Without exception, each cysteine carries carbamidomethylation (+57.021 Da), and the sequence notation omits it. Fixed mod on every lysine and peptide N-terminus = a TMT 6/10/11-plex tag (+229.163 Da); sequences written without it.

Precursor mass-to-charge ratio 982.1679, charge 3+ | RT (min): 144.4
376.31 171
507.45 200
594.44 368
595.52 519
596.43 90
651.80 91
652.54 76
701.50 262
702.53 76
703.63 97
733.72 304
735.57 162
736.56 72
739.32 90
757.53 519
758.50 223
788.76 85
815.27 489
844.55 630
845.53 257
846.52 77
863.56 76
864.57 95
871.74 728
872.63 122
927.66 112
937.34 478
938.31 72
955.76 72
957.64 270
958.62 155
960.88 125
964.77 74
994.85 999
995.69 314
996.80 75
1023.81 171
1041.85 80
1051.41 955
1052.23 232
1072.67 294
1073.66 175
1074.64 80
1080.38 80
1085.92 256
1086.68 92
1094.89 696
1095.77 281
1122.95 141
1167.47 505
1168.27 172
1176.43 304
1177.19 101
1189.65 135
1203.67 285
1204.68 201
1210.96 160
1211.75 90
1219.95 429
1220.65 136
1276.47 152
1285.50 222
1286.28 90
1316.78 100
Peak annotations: 376.31 [y1]; 507.45 [y2]; 594.44 [y3]; 757.53 [y4]; 844.55 [y5]; 957.64 [y6]; 1072.67 [y7]; 1203.67 [y8]; 1316.78 [y9]; 1122.95 [y16++]; 701.50 [b4]; 864.57 [b5]; 1189.65 [b8]; 595.52 [b8++]; 733.72 [b10++]; 815.27 [b11++]; 871.74 [b12++]; 937.34 [b13++]; 994.85 [b14++]; 1051.41 [b15++]; 1094.89 [b16++]; 1176.43 [b17++]; 1219.95 [b18++]; 1285.50 [b19++]; 702.53 [b4 M+1]; 758.50 [y4 M+1]; 845.53 [y5 M+1]; 958.62 [y6 M+1]; 1073.66 [y7 M+1]; 1204.68 [y8 M+1]
First choice: RAEDYPIDLYYLMDLSYSMK
Estimated probability: 0.99
Competing matches: none found
Modified residues: only the fixed ones; Chemical formula: C129[13C]8H208N26[15N]2O39S2; Calculated mass: 2943.4804 Da; Precursor error: +0.5 ppm; Matched intensity: 70%; Neutral mass: 2943.482 Da

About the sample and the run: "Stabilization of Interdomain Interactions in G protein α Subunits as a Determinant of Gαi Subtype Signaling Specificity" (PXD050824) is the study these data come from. Sampled organism(s): Homo sapiens. Proteins were proteolysed with trypsin. Acquisition: CID on Orbitrap Fusion. Fragment m/z values are accurate only to about 0.5.